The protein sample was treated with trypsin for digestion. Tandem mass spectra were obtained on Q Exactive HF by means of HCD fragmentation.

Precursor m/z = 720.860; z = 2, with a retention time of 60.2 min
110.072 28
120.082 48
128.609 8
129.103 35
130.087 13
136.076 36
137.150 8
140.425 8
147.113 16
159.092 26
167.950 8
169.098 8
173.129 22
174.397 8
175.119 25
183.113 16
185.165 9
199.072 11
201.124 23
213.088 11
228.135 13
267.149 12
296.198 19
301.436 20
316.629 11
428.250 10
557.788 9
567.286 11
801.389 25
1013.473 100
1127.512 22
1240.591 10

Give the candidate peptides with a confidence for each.
VTLNPDFSFSSAR (high)

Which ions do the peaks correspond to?
mz,ion
120.082,imm. F
173.129,a2
175.119,y1
183.113,b2-H2O
201.124,b2
213.088,internal-PD
228.135,internal-LN
296.198,b3-H2O
428.250,b4
567.286,y5
801.389,y7
1013.473,y9
1127.512,y10
1240.591,y11

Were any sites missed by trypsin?
No missed sites.

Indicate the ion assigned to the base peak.
Peak m/z 1013.473 -> y9: the last 9 residues (PDFSFSSAR), charge 1+.

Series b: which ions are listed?
b2 and b4.